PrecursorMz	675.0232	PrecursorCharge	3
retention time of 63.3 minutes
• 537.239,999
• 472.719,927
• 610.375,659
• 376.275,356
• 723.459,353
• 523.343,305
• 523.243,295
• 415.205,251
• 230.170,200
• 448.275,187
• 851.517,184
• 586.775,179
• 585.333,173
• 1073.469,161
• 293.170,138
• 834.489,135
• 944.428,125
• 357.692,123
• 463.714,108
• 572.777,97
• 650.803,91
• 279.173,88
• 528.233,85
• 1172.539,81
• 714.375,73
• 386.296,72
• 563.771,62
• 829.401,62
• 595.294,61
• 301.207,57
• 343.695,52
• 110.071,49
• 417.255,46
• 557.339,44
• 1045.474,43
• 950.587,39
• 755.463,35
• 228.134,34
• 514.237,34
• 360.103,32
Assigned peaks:
mz,ion
376.275,y1
523.343,y2
610.375,y3
723.459,y4
851.517,y5
950.587,y6
301.207,b1
448.275,b2
585.333,b3
293.170,b3 2+
714.375,b4
357.692,b4 2+
829.401,b5
415.205,b5 2+
944.428,b6
472.719,b6 2+
1073.469,b7
537.239,b7 2+
1172.539,b8
586.775,b8 2+
650.803,b9 2+
834.489,y5-NH3
417.255,y5-H2O 2+
463.714,b6-H2O 2+
528.233,b7-H2O 2+
557.339,a3
1045.474,a7
228.134,VQ internal
360.103,EDD internal
110.071,imm H
230.170,tag ion
Assignment: (+229.16)-AFHEDDEVQLSFK(+229.16) - confident
Formula: C86[13C]8H141N19[15N]2O28
Calculated monoisotopic mass: 2022.0464 Da
Precursor error: +0.7 ppm
Share of listed intensity explained: 89%
Protein: Platelet-derived growth factor receptor beta (Pdgfrb, P05622)
Protein positions: 397-409
Species: Mus musculus
Precursor neutral mass: 2022.048 Da

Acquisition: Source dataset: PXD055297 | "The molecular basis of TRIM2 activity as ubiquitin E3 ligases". The study's record names Homo sapiens and Mus musculus. The sample: method: TMT isobaric labelling, high pH reversed-phase fractionation, nanoLC-MS/MS DDA; fraction: fraction 11. Peptides were produced with trypsin as the protease. Peptide fragmentation: HCD.